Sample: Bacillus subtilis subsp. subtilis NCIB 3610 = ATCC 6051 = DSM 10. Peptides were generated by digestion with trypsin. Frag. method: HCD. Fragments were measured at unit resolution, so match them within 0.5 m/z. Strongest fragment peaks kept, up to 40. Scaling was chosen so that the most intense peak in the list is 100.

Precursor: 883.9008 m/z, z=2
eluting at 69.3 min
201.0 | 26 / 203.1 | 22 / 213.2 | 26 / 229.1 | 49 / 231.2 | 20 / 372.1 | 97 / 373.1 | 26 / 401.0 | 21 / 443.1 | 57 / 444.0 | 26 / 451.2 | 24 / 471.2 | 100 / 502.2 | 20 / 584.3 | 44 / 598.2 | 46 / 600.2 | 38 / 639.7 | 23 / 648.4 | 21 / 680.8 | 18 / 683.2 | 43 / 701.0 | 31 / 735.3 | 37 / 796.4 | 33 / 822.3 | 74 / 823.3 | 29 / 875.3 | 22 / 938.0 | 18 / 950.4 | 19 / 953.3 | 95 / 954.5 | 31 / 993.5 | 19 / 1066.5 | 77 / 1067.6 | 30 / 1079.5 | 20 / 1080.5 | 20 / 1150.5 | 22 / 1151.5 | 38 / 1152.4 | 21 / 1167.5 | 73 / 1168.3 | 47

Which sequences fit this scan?
(pyro)-QEMVETLMSHFFER (prob. 99%)

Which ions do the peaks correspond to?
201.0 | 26 ? / 203.1 | 22 ? / 213.2 | 26 a2 / 229.1 | 49 ? / 231.2 | 20 ? / 372.1 | 97 b3 / 373.1 | 26 b3 isotope / 401.0 | 21 ? / 443.1 | 57 ? / 444.0 | 26 ? / 451.2 | 24 y3 / 471.2 | 100 b4 / 502.2 | 20 ? / 584.3 | 44 y9 2+ / 598.2 | 46 y4 / 600.2 | 38 b5 / 639.7 | 23 y10-H2O 2+ / 648.4 | 21 ? / 680.8 | 18 ? / 683.2 | 43 b6-H2O / 701.0 | 31 ? / 735.3 | 37 y5 / 796.4 | 33 ? / 822.3 | 74 y6 / 823.3 | 29 y6 isotope / 875.3 | 22 ? / 938.0 | 18 ? / 950.4 | 19 ? / 953.3 | 95 y7 / 954.5 | 31 y7 isotope / 993.5 | 19 ? / 1066.5 | 77 y8 / 1067.6 | 30 y8 isotope / 1079.5 | 20 ? / 1080.5 | 20 ? / 1150.5 | 22 y9-NH3 / 1151.5 | 38 ? / 1152.4 | 21 ? / 1167.5 | 73 y9 / 1168.3 | 47 y9 isotope

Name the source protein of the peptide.
DNA mismatch repair protein MutS (mutS, P49849), residues 309 to 322.

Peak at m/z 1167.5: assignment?
What appears at m/z 1167.5 is y9, namely the last 9 residues (TLMSHFFER), charge 1+.

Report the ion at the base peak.
m/z 471.2 corresponds to b4, i.e. the first 4 residues (QEMV), charge 1+.